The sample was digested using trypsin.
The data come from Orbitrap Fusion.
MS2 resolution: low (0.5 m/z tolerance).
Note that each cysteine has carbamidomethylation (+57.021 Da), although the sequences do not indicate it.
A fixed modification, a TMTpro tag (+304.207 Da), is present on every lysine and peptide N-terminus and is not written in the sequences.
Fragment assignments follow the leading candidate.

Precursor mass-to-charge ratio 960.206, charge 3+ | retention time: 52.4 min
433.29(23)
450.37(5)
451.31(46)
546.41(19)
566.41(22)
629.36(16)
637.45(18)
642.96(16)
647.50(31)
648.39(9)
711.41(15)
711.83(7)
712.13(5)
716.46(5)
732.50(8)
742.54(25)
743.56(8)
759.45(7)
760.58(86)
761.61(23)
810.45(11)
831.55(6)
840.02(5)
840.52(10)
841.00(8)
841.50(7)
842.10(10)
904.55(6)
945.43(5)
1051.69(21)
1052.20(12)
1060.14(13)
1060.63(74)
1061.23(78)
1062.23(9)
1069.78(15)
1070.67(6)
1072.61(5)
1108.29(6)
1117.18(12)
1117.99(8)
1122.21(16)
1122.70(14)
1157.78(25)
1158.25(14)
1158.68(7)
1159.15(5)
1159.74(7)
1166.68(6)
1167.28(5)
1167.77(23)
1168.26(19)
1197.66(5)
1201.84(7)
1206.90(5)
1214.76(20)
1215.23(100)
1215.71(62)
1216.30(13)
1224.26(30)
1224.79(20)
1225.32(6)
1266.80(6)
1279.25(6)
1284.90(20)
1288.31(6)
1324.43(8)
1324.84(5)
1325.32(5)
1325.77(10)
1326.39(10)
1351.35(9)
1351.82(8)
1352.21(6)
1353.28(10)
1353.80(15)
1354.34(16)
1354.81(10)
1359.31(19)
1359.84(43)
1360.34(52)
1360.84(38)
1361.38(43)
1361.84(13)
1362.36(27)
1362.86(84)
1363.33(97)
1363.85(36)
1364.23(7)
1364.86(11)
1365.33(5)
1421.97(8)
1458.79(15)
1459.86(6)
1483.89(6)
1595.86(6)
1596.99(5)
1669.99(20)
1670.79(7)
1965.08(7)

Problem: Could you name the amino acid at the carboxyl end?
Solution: K, that is, lysine.

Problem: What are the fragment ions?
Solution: 433.29 -> b1 | 451.31 -> y1 | 546.41 -> b2 | 629.36 -> b3-H2O | 647.50 -> b3 | 648.39 -> b3 isotope | 732.50 -> a4 | 742.54 -> b4-H2O | 743.56 -> b4-H2O isotope | 760.58 -> b4 | 761.61 -> b4 isotope | 810.45 -> b16+++ or y16-H2O+++ | 840.52 -> b5-NH3 | 842.10 -> b12++ | 1060.14 -> y13++ | 1072.61 -> b7 | 1122.21 -> b14++ | 1157.78 -> b15++ | 1167.28 -> y15++ | 1201.84 -> b8 | 1214.76 -> b16++ or y16-H2O++ | 1266.80 -> y6-NH3 | 1458.79 -> b10 | 1459.86 -> b10 isotope | 1595.86 -> b11 | 1596.99 -> b11 isotope

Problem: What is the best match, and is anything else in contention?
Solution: QITIPSQEQEHSQKANK - fairly high, 90%

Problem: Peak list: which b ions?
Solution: b1, b2, b3, b4, b7, b8, b10, b11, b12, b14 and b15.